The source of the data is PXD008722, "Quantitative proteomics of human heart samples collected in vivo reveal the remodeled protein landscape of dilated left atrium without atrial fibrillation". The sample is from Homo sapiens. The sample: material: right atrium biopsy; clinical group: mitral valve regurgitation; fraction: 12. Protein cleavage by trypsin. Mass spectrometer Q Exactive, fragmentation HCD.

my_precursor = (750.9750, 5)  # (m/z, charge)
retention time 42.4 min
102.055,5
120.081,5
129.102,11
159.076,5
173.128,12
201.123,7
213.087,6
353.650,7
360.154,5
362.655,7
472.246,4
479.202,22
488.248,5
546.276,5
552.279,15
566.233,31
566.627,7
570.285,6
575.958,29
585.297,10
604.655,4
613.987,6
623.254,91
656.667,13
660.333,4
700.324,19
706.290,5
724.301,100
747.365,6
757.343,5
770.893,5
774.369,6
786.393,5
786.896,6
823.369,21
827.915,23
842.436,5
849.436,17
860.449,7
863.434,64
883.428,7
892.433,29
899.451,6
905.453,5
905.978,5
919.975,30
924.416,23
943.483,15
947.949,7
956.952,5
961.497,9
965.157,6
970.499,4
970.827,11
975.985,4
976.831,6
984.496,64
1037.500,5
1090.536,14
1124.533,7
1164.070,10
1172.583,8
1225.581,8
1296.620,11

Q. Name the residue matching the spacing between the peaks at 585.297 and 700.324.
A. The separation is 115.027, consistent with aspartate (D) at residue mass 115.027.

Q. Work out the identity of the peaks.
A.
- y4, 479.20
- y5 +S, 566.23
- y6 +G, 623.25
- y7 +T, 724.30
- y7^2, 362.66
- y8 +V, 823.37
- y9 +T, 924.42
- y10 +I, 1037.50
- y11 +S, 1124.53
- y12 +T, 1225.58
- y13 +A, 1296.62
- y15^2 +FK, 786.39
- y17^2 +PD, 892.43
- y18^2 +E, 956.95
- b5, 585.30
- b6 +D, 700.32
- b7 +G, 757.34
- b14^2, 770.89
- b15^2 +N, 827.92
- b15^3, 552.28
- b16^2 +A, 863.43
- b16^3, 575.96
- b17^2 +L, 919.98
- b18^2 +E, 984.50
- b18^3, 656.67
- b20^2 +PD, 1090.54
- b21^2 +F, 1164.07
- b25^3, 905.45
- b27^3 +IT, 976.83
- y7-H2O, 706.29
- y7-H2O^2, 353.65
- y17-H2O^2, 883.43
- y18-H2O^2, 947.95
- b18-NH3^2, 975.99
- precursor-H2O^5, 747.37
- int TG, 159.08
- int SI-CO, 173.13
- int SI, 201.12
- int PD, 213.09
- int PDF, 360.15
- int PDFK, 488.25
- int PDFKAT, 660.33
- Imm-E, 102.06
- Imm-F, 120.08
- y15^2 iso1, 786.90

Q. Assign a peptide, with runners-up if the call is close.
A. RIAEDDGKPRPAFSNALEPDFKATSITVTGSGSC[+57.0215]R [almost certain, 99%]

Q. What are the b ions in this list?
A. b5, b6, b7, b14, b15, b16, b17, b18, b20, b21, b25 and b27.

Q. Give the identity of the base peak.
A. m/z 724.301: y7, the last 7 residues (TGSGSCR), charge 1+.